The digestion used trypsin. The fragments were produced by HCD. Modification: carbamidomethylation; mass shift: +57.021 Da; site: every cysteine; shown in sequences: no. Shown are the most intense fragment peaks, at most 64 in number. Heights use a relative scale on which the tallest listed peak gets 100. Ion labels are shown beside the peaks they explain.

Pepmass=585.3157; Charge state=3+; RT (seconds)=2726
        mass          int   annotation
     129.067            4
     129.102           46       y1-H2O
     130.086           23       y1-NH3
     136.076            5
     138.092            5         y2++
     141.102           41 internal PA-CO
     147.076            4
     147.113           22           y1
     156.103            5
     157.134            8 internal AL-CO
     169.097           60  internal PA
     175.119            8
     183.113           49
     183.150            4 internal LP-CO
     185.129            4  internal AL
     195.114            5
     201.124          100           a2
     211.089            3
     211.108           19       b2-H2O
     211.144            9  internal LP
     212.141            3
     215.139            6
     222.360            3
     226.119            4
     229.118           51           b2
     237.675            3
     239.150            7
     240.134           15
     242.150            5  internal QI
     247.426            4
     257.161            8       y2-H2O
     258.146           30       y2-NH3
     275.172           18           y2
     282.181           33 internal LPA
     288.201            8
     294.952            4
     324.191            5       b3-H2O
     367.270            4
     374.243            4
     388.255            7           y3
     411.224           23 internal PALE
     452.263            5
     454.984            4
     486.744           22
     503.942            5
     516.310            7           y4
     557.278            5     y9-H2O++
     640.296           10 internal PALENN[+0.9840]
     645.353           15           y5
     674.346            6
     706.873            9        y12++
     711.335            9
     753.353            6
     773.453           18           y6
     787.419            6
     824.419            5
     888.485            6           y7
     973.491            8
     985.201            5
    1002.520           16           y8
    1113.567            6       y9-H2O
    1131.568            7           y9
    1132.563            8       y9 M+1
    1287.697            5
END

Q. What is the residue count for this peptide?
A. Peptide length = 15 residues.

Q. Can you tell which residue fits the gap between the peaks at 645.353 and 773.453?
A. The residue mass of lysine (K) is 128.095, which matches the gap of 128.100.

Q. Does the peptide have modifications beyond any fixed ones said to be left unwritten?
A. Yes. Modification entry: deamidation on N9.

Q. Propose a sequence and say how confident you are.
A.
1) EVLPALENN[+0.9840]KEQIQK [very likely, 90%]
2) EVLPALEN[+0.9840]NKEQIQK [long shot, 5%]